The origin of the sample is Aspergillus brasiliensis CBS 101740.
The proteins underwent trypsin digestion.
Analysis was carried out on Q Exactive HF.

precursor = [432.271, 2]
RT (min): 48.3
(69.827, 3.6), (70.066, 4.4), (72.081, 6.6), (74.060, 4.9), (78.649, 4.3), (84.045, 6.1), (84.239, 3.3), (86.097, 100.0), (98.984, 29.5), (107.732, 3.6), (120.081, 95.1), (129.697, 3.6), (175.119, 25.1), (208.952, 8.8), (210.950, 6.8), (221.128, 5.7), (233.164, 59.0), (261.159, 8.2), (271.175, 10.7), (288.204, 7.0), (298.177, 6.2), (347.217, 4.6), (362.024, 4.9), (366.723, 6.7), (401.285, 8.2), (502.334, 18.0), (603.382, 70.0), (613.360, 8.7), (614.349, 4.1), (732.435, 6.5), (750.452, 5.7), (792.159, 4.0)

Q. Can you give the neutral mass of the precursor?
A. The calculation (m/z − 1.00728) × 2 returns 862.527 Da.

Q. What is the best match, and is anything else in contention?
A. LFTTIIR
Confidence: secure
Runners-up: n/a

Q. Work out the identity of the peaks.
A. 74.060: Imm-T; 86.097: Imm-L/I; 120.081: Imm-F; 175.119: y1; 233.164: a2; 261.159: b2; 271.175: y2-17; 288.204: y2; 366.723: y6-18^2; 401.285: y3; 502.334: y4; 603.382: y5; 732.435: y6-18; 750.452: y6

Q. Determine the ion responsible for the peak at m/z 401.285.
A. That peak, m/z 401.285, is y3: the last 3 residues (IIR), charge 1+.